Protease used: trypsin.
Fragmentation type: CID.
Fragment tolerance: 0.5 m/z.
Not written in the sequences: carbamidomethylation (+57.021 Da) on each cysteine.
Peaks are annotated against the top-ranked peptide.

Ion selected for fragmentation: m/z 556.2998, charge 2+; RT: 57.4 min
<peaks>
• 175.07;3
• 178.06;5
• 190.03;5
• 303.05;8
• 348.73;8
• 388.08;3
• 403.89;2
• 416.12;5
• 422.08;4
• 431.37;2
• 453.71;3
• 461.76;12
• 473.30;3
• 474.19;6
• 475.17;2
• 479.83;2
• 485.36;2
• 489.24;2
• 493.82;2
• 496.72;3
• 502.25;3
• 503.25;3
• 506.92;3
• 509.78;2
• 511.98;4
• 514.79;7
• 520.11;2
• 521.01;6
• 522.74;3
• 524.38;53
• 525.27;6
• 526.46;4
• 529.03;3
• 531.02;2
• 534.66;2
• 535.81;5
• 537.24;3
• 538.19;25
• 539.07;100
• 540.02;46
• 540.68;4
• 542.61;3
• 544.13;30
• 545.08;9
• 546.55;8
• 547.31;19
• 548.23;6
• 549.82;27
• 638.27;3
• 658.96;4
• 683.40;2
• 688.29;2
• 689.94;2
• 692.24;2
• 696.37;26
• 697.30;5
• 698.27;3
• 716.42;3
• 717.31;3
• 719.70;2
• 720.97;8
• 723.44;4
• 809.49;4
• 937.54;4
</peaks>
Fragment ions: 175.07 is y1, 190.03 is b1, 303.05 is b2, 416.12 is b3, 461.76 is y8++, 502.25 is y4, 547.31 is precursor-H2O++, 696.37 is y6, 697.30 is y6 isotope, 723.44 is b6, 809.49 is y7, 937.54 is b8
Ranked matches:
#1 [+42.0106]-M[+15.9949]LLHGLVDR (98%)
Modified residues: acetylation on the N-terminus and oxidation on M1
Chemical formula: C48H82N14O14S
Monoisotopic mass: 1110.5856 Da
Mass error: -0.5 ppm
Intensity explained: 18%
Cleavages seen: 6 of 8
Neutral mass: 1110.585 Da
Order not shown by the fragments: H4-G5, V7-D8